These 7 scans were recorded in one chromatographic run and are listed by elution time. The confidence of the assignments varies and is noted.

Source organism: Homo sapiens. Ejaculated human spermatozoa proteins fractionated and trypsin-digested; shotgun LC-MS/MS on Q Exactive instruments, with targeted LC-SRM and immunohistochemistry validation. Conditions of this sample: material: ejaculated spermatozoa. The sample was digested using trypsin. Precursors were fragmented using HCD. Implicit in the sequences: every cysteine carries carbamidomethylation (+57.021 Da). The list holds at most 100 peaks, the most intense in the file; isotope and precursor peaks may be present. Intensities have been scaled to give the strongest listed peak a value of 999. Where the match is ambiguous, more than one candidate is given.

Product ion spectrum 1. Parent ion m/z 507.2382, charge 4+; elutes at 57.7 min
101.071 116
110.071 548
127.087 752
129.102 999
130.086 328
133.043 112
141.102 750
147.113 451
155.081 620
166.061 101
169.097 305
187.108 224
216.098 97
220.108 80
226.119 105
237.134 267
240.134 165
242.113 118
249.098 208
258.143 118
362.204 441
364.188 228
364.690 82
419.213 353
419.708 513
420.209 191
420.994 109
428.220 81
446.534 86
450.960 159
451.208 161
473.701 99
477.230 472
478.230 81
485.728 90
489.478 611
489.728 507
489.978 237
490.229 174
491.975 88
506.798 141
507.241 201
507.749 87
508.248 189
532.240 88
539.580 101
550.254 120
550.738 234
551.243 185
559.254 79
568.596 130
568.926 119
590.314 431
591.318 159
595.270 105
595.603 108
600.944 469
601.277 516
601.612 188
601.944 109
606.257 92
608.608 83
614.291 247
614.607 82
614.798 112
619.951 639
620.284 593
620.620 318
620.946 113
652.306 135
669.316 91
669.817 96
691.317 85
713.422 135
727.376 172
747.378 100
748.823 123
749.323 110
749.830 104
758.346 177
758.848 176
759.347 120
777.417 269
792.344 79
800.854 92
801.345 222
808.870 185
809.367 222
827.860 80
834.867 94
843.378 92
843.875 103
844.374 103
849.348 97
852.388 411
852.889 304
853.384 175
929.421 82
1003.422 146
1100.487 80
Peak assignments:
* 147.113 = y1 +K
* 362.204 = y3 +SQ
* 477.230 = y4 +D
* 590.314 = y5 +L
* 727.376 = y6 +H
* 364.188 = y6^2+
* 428.220 = y7^2+ +Q
* 485.728 = y8^2+ +N[+0.9840]
* 550.254 = y9^2+ +E
* 758.346 = y12^2+ +CQK
* 808.870 = y13^2+ +T
* 539.580 = y13^3+
* 852.388 = y14^2+ +S
* 568.596 = y14^3+
* 600.944 = y15^3+ +P
* 450.960 = y15^4+
* 929.421 = y16^2+ +G
* 619.951 = y16^3+
* 652.306 = y17^3+ +P
* 489.478 = y17^4+
* 169.097 = b2 +AP
* 226.119 = b3 +G
* 129.102 = y1-H2O
* 130.086 = y1-NH3
* 258.143 = y2-NH3
* 419.213 = y7-H2O^2+
* 419.708 = y7-NH3^2+
* 669.817 = y11-NH3^2+
* 843.378 = y14-H2O^2+
* 141.102 = a2
* 507.241 = p^4+
* 127.087 = internal-PG-CO
* 155.081 = internal-PG
* 216.098 = internal-SQ
* 242.113 = internal-GPS
* 101.071 = Q immonium
* 110.071 = H immonium
* 133.043 = C(cam) immonium
* 364.690 = y6^2+ isotope
* 420.209 = y7-NH3^2+ isotope
* 451.208 = y15^4+ isotope
* 478.230 = y4 isotope
* 489.728 = y17^4+ isotope
* 489.978 = y17^4+ 2nd isotope
* 490.229 = y17^4+ 3rd isotope
* 568.926 = y14^3+ isotope
* 591.318 = y5 isotope
* 601.277 = y15^3+ isotope
* 601.612 = y15^3+ 2nd isotope
* 601.944 = y15^3+ 3rd isotope
* 620.284 = y16^3+ isotope
* 620.620 = y16^3+ 2nd isotope
* 758.848 = y12^2+ isotope
* 759.347 = y12^2+ 2nd isotope
* 809.367 = y13^2+ isotope
* 843.875 = y14-H2O^2+ isotope
* 844.374 = y14-H2O^2+ 2nd isotope
* 852.889 = y14^2+ isotope
* 853.384 = y14^2+ 2nd isotope
Interpretation: APGPSTCQKEN[+0.9840]QHLDSQK
Probability: 80%
Close rivals: APGPSTCQKENQ[+0.9840]HLDSQK (confidence 15%)
The fragments leave the site open.
Species: Homo sapiens

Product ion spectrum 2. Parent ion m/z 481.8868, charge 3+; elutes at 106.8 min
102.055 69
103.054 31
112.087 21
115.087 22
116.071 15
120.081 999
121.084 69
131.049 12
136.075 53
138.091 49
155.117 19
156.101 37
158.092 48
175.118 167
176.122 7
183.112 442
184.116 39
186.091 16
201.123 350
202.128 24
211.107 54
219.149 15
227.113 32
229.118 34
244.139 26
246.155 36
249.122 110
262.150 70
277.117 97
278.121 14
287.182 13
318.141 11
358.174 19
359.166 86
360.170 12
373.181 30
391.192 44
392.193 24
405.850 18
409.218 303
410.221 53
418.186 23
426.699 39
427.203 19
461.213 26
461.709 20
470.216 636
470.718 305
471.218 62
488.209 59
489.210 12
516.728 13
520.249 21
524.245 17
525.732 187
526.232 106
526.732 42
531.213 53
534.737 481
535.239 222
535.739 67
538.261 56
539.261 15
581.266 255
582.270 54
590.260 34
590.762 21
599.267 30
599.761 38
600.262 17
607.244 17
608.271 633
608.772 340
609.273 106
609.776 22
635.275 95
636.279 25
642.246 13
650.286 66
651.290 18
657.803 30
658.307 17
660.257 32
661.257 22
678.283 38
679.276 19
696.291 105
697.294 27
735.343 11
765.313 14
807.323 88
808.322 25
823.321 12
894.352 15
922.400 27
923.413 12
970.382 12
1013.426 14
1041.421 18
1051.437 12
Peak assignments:
* 175.118 = y1 +R
* 246.155 = y2 +A
* 409.218 = y3 +Y
* 524.245 = y4 +D
* 581.266 = y5 +G
* 696.291 = y6 +N[+0.9840]
* 426.699 = y7^2+ +R
* 470.216 = y8^2+ +S
* 534.737 = y9^2+ +E
* 608.271 = y10^2+ +F
* 405.850 = y10^3+
* 657.803 = y11^2+ +V
* 229.118 = b2 +EV
* 635.275 = b11^2+
* 158.092 = y1-NH3
* 678.283 = y6-H2O
* 418.186 = y7-NH3^2+
* 922.400 = y8-NH3
* 461.213 = y8-H2O^2+
* 1051.437 = y9-NH3
* 525.732 = y9-H2O^2+
* 599.267 = y10-H2O^2+
* 211.107 = b2-H2O
* 358.174 = b3-H2O
* 102.055 = a1
* 201.123 = a2
* 244.139 = internal-SR
* 249.122 = internal-FE-CO
* 277.117 = internal-FE
* 359.166 = internal-SRN[+0.9840]
* 373.181 = internal-ESR
* 488.209 = internal-ESRN[+0.9840]
* 520.249 = internal-FESR
* 112.087 = R-NH3 immonium
* 120.081 = F immonium
* 136.075 = Y immonium
* 121.084 = F immonium isotope
* 176.122 = y1 isotope
* 202.128 = a2 isotope
* 278.121 = internal-FE isotope
* 360.170 = internal-SRN[+0.9840] isotope
* 410.221 = y3 isotope
* 427.203 = y7^2+ isotope
* 470.718 = y8^2+ isotope
* 471.218 = y8^2+ 2nd isotope
* 489.210 = internal-ESRN[+0.9840] isotope
* 526.232 = y9-H2O^2+ isotope
* 526.732 = y9-H2O^2+ 2nd isotope
* 535.239 = y9^2+ isotope
* 535.739 = y9^2+ 2nd isotope
* 582.270 = y5 isotope
* 608.772 = y10^2+ isotope
* 609.273 = y10^2+ 2nd isotope
* 609.776 = y10^2+ 3rd isotope
* 658.307 = y11^2+ isotope
* 697.294 = y6 isotope
Interpretation: EVFESRN[+0.9840]GDYAR
Probability: 99%
Matched intensity: 81%
Species: Homo sapiens

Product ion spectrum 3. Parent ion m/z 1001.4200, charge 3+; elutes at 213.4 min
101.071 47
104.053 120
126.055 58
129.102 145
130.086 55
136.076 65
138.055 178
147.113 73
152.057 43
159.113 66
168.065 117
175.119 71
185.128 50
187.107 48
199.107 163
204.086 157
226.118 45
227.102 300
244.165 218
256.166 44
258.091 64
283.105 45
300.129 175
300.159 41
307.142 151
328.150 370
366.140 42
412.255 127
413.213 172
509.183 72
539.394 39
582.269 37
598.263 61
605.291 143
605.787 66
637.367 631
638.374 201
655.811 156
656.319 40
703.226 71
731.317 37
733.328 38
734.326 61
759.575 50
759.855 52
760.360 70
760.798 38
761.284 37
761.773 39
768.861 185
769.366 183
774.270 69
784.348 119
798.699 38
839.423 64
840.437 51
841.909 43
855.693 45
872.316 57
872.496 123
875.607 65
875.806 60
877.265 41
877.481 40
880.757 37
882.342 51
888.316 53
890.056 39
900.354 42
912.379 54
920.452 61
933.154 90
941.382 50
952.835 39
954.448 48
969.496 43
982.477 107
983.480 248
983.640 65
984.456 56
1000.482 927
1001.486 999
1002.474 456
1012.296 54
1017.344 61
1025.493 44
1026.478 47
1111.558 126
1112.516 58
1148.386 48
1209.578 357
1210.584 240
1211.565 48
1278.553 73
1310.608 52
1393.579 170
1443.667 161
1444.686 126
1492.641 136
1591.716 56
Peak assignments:
* 147.113 = y1 +K
* 244.165 = y2 +P
* 412.255 = y4 +PA
* 637.367 = y6 +PQ
* 839.423 = y8 +SD
* 954.448 = y9 +D
* 1112.516 = y11 +TG
* 1209.578 = y12 +P
* 605.291 = y12^2+
* 1310.608 = y13 +T
* 655.811 = y13^2+
* 768.861 = y15^2+ +PE
* 187.107 = b2 +SV
* 761.284 = b7
* 129.102 = y1-H2O
* 130.086 = y1-NH3
* 759.855 = y15-H2O^2+
* 872.316 = b8-H2O
* 159.113 = a2
* 256.166 = a3
* 328.150 = internal-PET
* 101.071 = Q immonium
* 104.053 = M immonium
* 605.787 = y12^2+ isotope
* 638.374 = y6 isotope
* 760.360 = y15-H2O^2+ isotope
* 769.366 = y15^2+ isotope
* 1210.584 = y12 isotope
Interpretation: SVPCDSN[+0.9840]EANEMMPETPTGDSDPQPAPK
Probability: 45%
Close rivals: SVPCDSNEANEMMPETPTGDSDPQPAPK selected as M+1 (confidence 35%); SVPCDSNEAN[+0.9840]EMMPETPTGDSDPQPAPK (confidence 10%)
Species: Homo sapiens

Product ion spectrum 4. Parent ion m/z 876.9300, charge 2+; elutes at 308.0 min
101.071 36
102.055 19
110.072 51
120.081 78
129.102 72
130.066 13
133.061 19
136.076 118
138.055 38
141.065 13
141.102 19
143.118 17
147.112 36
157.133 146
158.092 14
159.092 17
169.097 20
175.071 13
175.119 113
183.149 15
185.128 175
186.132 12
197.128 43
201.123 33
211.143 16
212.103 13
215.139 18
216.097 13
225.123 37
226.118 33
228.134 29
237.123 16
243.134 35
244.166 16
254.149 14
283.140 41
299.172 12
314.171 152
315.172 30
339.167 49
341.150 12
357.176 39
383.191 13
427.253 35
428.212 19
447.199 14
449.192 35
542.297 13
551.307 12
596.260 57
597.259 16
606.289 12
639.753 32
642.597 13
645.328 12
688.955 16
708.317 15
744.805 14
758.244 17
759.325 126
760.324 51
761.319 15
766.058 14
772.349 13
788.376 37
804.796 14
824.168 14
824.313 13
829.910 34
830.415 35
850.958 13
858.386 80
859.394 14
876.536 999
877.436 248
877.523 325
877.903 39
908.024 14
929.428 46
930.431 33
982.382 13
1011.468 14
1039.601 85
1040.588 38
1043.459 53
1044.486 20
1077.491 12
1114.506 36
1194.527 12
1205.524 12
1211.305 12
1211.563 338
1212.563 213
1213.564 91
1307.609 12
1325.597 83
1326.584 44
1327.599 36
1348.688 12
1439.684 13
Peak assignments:
* 175.119 = y1 +R
* 449.192 = y3 +CN
* 596.260 = y4 +F
* 759.325 = y5 +Y
* 858.386 = y6 +V
* 929.428 = y7 +A
* 1043.459 = y8 +N
* 1114.506 = y9 +A
* 1211.563 = y10 +P
* 606.289 = y10^2+
* 1325.597 = y11 +N
* 185.128 = b2 +AI
* 314.171 = b3 +E
* 427.253 = b4 +L
* 158.092 = y1-NH3
* 1194.527 = y10-NH3
* 157.133 = a2
* 141.102 = internal-PA-CO
* 169.097 = internal-PA
* 212.103 = internal-NP
* 215.139 = internal-IE-CO
* 225.123 = internal-IE-H2O
* 228.134 = internal-LN
* 243.134 = internal-IE
* 283.140 = internal-NPA
* 339.167 = internal-ELN-H2O
* 357.176 = internal-ELN
* 102.055 = E immonium
* 120.081 = F immonium
* 136.076 = Y immonium
* 186.132 = b2 isotope
* 315.172 = b3 isotope
* 597.259 = y4 isotope
* 760.324 = y5 isotope
* 859.394 = y6 isotope
* 930.431 = y7 isotope
* 1212.563 = y10 isotope
* 1213.564 = y10 2nd isotope
Interpretation: AIELNPANAVYFCNR selected as M+1
Probability: 85%
Matched intensity: 46%
Species: Homo sapiens

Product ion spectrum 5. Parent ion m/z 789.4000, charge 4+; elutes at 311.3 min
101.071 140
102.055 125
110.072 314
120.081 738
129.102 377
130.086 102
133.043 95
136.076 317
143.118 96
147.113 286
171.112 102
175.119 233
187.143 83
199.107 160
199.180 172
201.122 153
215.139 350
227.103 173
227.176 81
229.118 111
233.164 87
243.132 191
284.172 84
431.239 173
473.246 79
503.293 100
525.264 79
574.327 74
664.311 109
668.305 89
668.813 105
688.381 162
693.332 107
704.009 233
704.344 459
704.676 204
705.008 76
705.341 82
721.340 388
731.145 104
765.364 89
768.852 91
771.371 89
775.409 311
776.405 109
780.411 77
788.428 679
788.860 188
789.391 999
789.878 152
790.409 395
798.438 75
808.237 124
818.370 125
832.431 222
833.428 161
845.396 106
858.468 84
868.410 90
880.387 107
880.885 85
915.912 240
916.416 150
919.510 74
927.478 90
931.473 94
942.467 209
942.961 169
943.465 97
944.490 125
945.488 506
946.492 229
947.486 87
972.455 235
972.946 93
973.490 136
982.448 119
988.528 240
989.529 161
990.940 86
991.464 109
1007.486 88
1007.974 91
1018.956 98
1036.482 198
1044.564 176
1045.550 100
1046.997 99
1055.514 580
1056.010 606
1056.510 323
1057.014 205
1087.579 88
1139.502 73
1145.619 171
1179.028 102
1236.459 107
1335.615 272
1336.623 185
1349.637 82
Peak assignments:
* 147.113 = y1 +K
* 284.172 = y2 +H
* 431.239 = y3 +F
* 693.332 = y5 +FD
* 1139.502 = y10
* 1335.615 = y12 +PV
* 668.305 = y12^2+
* 942.467 = y17^2+
* 1055.514 = y19^2+ +PE
* 704.009 = y19^3+
* 945.488 = b9
* 473.246 = b9^2+
* 1044.564 = b10 +V
* 129.102 = y1-H2O
* 130.086 = y1-NH3
* 1046.997 = y19-NH3^2+
* 798.438 = b8-H2O
* 927.478 = b9-H2O
* 525.264 = internal-PEGLQ
* 101.071 = Q immonium
* 102.055 = E immonium
* 110.072 = H immonium
* 120.081 = F immonium
* 133.043 = C(cam) immonium
* 668.813 = y12^2+ isotope
* 704.344 = y19^3+ isotope
* 704.676 = y19^3+ 2nd isotope
* 705.008 = y19^3+ 3rd isotope
* 942.961 = y17^2+ isotope
* 943.465 = y17^2+ 2nd isotope
* 946.492 = b9 isotope
* 1056.010 = y19^2+ isotope
* 1056.510 = y19^2+ 2nd isotope
* 1057.014 = y19^2+ 3rd isotope
* 1336.623 = y12 isotope
Interpretation: LKVEGSTTEVPEGLQLHPVGCGTAFDFHK selected as M+1
Probability: 90%
Matched intensity: 42%
Species: Homo sapiens

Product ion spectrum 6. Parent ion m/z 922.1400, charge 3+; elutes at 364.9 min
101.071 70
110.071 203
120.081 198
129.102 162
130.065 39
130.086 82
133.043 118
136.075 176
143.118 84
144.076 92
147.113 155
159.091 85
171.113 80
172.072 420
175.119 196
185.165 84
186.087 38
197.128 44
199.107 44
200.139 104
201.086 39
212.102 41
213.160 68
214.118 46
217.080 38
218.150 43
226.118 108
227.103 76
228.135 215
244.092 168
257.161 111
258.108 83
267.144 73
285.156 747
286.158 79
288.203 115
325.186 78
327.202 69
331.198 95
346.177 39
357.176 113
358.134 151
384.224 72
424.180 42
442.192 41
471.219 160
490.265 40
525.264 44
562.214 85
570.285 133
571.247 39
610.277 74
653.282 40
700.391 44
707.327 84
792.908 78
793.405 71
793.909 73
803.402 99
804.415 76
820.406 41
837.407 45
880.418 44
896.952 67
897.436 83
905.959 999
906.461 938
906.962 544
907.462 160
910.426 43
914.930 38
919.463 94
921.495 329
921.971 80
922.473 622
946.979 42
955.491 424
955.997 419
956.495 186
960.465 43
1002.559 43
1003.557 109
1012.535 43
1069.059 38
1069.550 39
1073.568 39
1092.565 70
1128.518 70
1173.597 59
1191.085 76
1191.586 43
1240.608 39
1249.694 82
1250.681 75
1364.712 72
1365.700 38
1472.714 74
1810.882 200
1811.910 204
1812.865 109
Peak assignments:
* 147.113 = y1 +K
* 218.150 = y2 +A
* 490.265 = y5 +SAN
* 700.391 = y7 +PI
* 1003.557 = y9 +FR
* 1249.694 = y11 +FV
* 1364.712 = y12 +D
* 792.908 = y14^2+ +GY
* 1810.882 = y16 +PE
* 905.959 = y16^2+
* 955.491 = y17^2+ +V
* 1069.059 = y19^2+ +NI
* 1191.085 = y21^2+ +N[+0.9840]E
* 1240.608 = y22^2+ +V
* 172.072 = b2 +NG
* 285.156 = b3 +I
* 384.224 = b4 +V
* 129.102 = y1-H2O
* 130.086 = y1-NH3
* 200.139 = y2-H2O
* 896.952 = y16-H2O^2+
* 897.436 = y16-NH3^2+
* 946.979 = y17-NH3^2+
* 267.144 = b3-H2O
* 610.277 = b6-H2O
* 837.407 = b8-H2O
* 144.076 = a2
* 257.161 = a3
* 143.118 = internal-GI-CO
* 171.113 = internal-GI
* 185.165 = internal-IV-CO
* 186.087 = internal-AN
* 197.128 = internal-VP
* 199.107 = internal-PE-CO
* 213.160 = internal-IV
* 227.103 = internal-PE
* 228.135 = internal-NI
* 244.092 = internal-EN
* 327.202 = internal-NIV
* 357.176 = internal-ENI
* 562.214 = internal-PEGYD
* 120.081 = F immonium
* 136.075 = Y immonium
* 286.158 = b3 isotope
* 793.405 = y14^2+ isotope
* 793.909 = y14^2+ 2nd isotope
* 906.461 = y16^2+ isotope
* 906.962 = y16^2+ 2nd isotope
* 907.462 = y16^2+ 3rd isotope
* 955.997 = y17^2+ isotope
* 956.495 = y17^2+ 2nd isotope
* 1191.586 = y21^2+ isotope
Interpretation: NGIVN[+0.9840]ENIVPEGYDFVFRPISANAK
Probability: 55%
Close rivals: NGIVNENIVPEGYDFVFRPISANAK selected as M+1 (confidence 30%); NGIVNEN[+0.9840]IVPEGYDFVFRPISANAK (confidence 15%)
Species: Homo sapiens

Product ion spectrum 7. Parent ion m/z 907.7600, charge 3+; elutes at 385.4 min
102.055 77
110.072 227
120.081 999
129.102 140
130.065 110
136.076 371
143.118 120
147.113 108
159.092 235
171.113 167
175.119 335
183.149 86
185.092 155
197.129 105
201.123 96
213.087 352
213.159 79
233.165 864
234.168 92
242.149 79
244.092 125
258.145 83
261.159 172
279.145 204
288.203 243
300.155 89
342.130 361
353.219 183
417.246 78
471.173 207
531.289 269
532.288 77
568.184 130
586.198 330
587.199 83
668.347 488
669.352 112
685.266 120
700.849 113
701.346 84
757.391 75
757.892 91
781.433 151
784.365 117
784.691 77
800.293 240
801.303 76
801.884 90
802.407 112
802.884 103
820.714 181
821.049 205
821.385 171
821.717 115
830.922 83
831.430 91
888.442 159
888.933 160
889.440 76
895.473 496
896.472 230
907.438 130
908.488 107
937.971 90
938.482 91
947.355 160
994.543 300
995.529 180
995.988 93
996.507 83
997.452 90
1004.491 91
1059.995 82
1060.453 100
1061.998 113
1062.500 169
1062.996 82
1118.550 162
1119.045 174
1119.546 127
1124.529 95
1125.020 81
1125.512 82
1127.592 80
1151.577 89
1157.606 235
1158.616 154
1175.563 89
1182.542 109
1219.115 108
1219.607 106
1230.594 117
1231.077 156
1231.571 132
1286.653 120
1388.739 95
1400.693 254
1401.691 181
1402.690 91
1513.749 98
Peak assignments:
* 175.119 = y1 +R
* 288.203 = y2 +L
* 417.246 = y3 +E
* 531.289 = y4 +N
* 668.347 = y5 +H
* 781.433 = y6 +L
* 895.473 = y7 +N
* 994.543 = y8 +V
* 1157.606 = y9 +Y
* 1286.653 = y10 +E
* 1400.693 = y11 +N
* 700.849 = y11^2+
* 757.391 = y12^2+ +I
* 830.922 = y13^2+ +F
* 888.442 = y14^2+ +D
* 937.971 = y15^2+ +V
* 1059.995 = y17^2+ +ED
* 1124.529 = y18^2+ +E
* 820.714 = y20^3+ +PD
* 261.159 = b2 +FL
* 1060.453 = b9
* 233.165 = a2
* 907.438 = p^3+
* 185.092 = internal-PD-CO
* 213.087 = internal-PD
* 244.092 = internal-NE
* 342.130 = internal-PDE
* 471.173 = internal-PDEE
* 586.198 = internal-PDEED
* 685.266 = internal-PDEEDV
* 102.055 = E immonium
* 110.072 = H immonium
* 120.081 = F immonium
* 136.076 = Y immonium
* 234.168 = a2 isotope
* 532.288 = y4 isotope
* 587.199 = internal-PDEED isotope
* 669.352 = y5 isotope
* 701.346 = y11^2+ isotope
* 757.892 = y12^2+ isotope
* 821.049 = y20^3+ isotope
* 821.385 = y20^3+ 2nd isotope
* 821.717 = y20^3+ 3rd isotope
* 831.430 = y13^2+ isotope
* 896.472 = y7 isotope
* 1158.616 = y9 isotope
* 1401.691 = y11 isotope
* 1402.690 = y11 2nd isotope
Interpretation: FLPDEEDVDFINEYVNLHNELR selected as M+1
Probability: 90%
Matched intensity: 62%
Species: Homo sapiens